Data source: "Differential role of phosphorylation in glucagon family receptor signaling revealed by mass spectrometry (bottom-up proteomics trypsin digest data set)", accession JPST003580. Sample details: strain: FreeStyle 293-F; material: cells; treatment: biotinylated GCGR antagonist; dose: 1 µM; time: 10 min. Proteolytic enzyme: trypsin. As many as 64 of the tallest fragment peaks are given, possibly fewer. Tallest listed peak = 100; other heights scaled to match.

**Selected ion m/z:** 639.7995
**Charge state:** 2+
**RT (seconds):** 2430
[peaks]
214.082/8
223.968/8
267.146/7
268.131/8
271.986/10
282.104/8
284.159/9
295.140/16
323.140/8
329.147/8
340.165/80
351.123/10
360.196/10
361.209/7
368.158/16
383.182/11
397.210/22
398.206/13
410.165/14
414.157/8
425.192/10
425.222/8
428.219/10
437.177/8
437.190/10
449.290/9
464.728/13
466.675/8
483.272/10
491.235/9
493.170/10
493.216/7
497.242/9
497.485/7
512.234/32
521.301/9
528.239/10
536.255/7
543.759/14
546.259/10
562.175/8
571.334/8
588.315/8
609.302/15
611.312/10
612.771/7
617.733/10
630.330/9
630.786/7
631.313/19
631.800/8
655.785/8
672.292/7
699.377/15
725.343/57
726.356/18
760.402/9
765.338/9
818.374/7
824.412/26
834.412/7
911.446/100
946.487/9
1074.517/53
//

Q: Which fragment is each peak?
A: y3 at 397.210 | y4 at 512.234 | y5 at 611.312 | y6 at 725.343 | y7 at 824.412 | y8 at 911.446 | y9 at 1074.517 | b2 at 368.158 | b3-H2O at 437.177 | b4-H2O at 536.255 | a2 at 340.165 | int NVD at 329.147

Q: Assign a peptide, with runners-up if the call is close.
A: (cam)-FYSVNVDYSK
Confidence: good